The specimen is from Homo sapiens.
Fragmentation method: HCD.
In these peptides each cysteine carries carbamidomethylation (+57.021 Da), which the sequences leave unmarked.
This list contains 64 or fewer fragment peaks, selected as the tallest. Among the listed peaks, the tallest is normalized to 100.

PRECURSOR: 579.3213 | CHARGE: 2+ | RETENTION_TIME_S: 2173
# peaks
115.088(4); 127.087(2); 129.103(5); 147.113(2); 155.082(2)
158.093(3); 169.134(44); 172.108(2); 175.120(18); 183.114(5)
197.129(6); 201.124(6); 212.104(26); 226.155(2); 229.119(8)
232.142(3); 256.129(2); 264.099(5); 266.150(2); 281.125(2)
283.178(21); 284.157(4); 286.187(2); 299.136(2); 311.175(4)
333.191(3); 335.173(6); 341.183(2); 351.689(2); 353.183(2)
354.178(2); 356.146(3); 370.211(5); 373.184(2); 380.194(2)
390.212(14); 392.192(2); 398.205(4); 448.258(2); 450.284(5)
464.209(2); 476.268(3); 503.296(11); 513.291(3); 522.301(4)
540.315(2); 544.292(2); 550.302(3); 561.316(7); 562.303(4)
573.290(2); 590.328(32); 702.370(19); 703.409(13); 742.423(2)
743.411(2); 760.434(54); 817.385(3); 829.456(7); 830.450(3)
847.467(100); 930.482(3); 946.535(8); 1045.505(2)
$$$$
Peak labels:
175.12  y_1
232.14  y_2
333.19  y_3
390.21  y_4
503.30  y_5
590.33  y_6
703.41  y_7
760.43  y_8
847.47  y_9
946.54  y_10
522.30  y_11++
212.10  b_3
311.18  b_4
398.21  b_5
158.09  y_1-NH3
373.18  y_4-NH3
742.42  y_8-H2O
743.41  y_8-NH3
829.46  y_9-H2O
513.29  y_11-H2O++
380.19  b_5-H2O
550.30  b_7-H2O
283.18  a_4
370.21  a_5
127.09  GP-CO internal
155.08  GP internal
169.13  PV-CO internal
183.11  LS-H2O internal
197.13  PV internal
201.12  LS internal
341.18  GPVS internal
Top candidate: GGPVSGLSIGTGR
P(correct): 0.99
Error: +6.9 ppm
Share of listed intensity explained: 78%
Backbone bonds with an ion: 11 of 12
Precursor neutral mass: 1156.628 Da